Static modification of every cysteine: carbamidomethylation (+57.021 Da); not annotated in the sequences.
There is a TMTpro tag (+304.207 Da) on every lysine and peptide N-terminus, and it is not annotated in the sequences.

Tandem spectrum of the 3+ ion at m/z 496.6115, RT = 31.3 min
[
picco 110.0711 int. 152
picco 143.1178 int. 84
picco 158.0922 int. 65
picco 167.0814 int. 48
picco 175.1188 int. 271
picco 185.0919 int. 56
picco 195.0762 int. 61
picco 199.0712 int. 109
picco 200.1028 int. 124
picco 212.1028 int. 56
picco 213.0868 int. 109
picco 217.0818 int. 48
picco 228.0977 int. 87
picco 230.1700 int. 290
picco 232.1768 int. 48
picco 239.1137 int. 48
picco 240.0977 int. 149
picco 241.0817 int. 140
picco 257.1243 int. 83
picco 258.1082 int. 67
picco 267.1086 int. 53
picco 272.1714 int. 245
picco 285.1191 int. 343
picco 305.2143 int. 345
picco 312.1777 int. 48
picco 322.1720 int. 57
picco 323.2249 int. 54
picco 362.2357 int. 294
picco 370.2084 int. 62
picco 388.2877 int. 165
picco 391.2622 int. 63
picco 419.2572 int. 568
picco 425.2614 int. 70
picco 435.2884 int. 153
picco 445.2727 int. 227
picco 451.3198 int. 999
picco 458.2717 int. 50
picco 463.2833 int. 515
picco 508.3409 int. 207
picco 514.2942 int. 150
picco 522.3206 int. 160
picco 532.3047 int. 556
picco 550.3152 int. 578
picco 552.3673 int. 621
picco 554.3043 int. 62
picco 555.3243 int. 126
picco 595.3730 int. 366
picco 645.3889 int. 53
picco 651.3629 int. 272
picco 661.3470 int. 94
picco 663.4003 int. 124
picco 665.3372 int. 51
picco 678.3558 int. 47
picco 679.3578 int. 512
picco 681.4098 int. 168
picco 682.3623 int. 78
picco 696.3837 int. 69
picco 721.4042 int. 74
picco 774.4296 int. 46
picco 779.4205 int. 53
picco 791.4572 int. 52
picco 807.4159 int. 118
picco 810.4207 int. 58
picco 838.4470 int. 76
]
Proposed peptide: GTSEQETK, 0.99
Mods: only the fixed ones
Theoretical neutral mass: 1486.8124 Da
Intensity explained: 56%
Bond coverage: 7 of 7
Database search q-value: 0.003
Protein match: CCR4-NOT transcription complex subunit 10 (Cnot10, Q8BH15)
Location: 405-412
Organism: Mus musculus
Order not shown by the fragments: none
Ion assignments: 451.3198: y1 | 552.3673: y2 | 681.4098: y3 | 362.2357: b1 | 463.2833: b2 | 550.3152: b3 | 679.3578: b4 | 807.4159: b5 | 663.4003: y3-H2O | 791.4572: y4-H2O | 445.2727: b2-H2O | 532.3047: b3-H2O | 661.3470: b4-H2O | 435.2884: a2 | 522.3206: a3 | 651.3629: a4 | 779.4205: a5 | 199.0712: SE-H2O internal | 217.0818: SE internal | 240.0977: EQ-H2O internal | 258.1082: EQ internal | 305.2143: whole tag

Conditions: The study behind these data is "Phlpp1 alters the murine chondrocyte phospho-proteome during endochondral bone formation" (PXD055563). The sample was prepared from Mus musculus. Conditions of this sample: material: chondrocytes; extract: total protein (unenriched); fraction: 07. Digested with trypsin. What were the spectra measured on? Orbitrap Fusion Lumos.